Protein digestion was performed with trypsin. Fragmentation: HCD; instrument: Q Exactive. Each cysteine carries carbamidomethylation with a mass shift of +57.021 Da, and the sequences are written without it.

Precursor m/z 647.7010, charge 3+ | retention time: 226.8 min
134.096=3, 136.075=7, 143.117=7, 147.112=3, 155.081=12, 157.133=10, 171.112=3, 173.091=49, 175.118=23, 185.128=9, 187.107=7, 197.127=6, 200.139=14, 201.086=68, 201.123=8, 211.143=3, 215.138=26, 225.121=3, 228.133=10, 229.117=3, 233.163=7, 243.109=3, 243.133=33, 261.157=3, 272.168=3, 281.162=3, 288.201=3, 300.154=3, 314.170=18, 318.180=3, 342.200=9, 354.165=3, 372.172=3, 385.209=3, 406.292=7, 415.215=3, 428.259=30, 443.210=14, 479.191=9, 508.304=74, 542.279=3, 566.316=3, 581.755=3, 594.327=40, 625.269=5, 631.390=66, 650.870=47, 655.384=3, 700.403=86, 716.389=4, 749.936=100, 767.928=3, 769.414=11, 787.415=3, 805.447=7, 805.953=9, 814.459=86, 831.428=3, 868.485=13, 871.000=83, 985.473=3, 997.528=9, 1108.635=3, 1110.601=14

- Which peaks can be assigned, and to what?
  143.117 -> int. LG-CO, 171.112 -> int. LG, 173.091 -> a2, 175.118 -> y1, 201.086 -> b2, 201.123 -> int. EV-CO, 211.143 -> int. PL, 215.138 -> int. EL-CO, 225.121 -> int. EL-H2O, 229.117 -> int. EV, 233.163 -> int. LF-CO, 243.133 -> int. EL, 261.157 -> int. LF, 314.170 -> b3, 342.200 -> int. LEV, 354.165 -> int. ELE-H2O, 372.172 -> int. ELE, 385.209 -> int. VLGD, 415.215 -> a4, 443.210 -> b4, 508.304 -> y8^2, 542.279 -> b5, 594.327 -> y10^2, 631.390 -> y5, 650.870 -> y11^2, 700.403 -> y12^2, 749.936 -> y13^2, 805.447 -> y14-H2O^2, 805.953 -> y14-H2O^2 iso1, 814.459 -> y14^2, 871.000 -> y15^2

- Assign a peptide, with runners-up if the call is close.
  {"AELEVVLGDIRDPLFVR": 0.99}

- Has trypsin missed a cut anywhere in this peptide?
  1, on the C-terminal side of R11.

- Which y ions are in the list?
  y1, y5, y8, y10, y11, y12, y13, y14 and y15.